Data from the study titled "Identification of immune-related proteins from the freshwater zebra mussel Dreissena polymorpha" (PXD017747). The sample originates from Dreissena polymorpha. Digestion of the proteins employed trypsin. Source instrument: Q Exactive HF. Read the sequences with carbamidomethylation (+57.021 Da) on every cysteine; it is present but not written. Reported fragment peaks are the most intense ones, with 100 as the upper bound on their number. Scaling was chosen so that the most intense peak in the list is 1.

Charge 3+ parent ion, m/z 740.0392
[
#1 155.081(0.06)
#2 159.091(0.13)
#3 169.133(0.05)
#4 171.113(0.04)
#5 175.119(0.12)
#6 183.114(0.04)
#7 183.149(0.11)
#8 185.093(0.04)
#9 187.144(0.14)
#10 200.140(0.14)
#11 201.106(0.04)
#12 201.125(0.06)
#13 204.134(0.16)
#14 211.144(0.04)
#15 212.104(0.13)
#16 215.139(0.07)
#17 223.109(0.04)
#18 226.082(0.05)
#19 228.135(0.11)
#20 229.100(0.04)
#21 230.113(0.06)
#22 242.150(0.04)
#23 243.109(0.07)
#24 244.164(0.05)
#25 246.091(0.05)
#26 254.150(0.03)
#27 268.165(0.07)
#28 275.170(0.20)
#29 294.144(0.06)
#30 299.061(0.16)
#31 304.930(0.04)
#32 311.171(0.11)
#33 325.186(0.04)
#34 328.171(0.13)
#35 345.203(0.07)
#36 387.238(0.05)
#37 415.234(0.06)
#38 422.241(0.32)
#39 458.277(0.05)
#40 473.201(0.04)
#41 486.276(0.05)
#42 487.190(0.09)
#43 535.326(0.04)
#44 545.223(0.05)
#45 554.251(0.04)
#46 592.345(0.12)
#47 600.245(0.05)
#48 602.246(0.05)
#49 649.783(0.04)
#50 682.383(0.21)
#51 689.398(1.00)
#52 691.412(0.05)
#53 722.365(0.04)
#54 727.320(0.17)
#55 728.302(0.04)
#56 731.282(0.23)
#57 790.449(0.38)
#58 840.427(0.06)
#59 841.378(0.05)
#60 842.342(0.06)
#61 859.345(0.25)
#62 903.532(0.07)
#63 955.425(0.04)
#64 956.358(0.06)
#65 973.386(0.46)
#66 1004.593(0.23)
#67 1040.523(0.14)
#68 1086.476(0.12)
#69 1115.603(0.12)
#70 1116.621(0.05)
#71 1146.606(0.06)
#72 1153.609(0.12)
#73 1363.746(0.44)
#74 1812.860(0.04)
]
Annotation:
204.13 → y2
275.17 → y3
422.24 → y4
535.33 → y5
268.17 → y5++
592.35 → y6
689.40 → y7
345.20 → y7++
790.45 → y8
903.53 → y9
1004.59 → y10
229.10 → b2
328.17 → b3
545.22 → b5
602.25 → b6
731.28 → b7
859.35 → b8
973.39 → b9
1086.48 → b10
1115.60 → y11-NH3
956.36 → b9-NH3
201.11 → a2
155.08 → int(PG)
171.11 → int(GL)
187.14 → int(TL-CO)
200.14 → int(NI-CO)
212.10 → int(QT-H2O)
215.14 → int(TL)
228.14 → int(NI)
230.11 → int(QT)
242.15 → int(IQ)
243.11 → int(QN)
254.15 → int(PVG)
415.23 → int(PGLF)
600.25 → int(PVGCGE)
Match: MPVGCGEQNIQTLTPGLFAGK [98%]
Precursor error: +1.6 ppm | Explained intensity: 63% | Bond coverage: 17 of 20 | Source protein: Alpha-macroglobulin-like TED domain-containing protein (DPMN_178347, A0A9D4IMI4) | Protein positions: 15-35 | Taxon: Dreissena polymorpha | Stretches of unproven order: M1-P2, G4-C5, G20-K21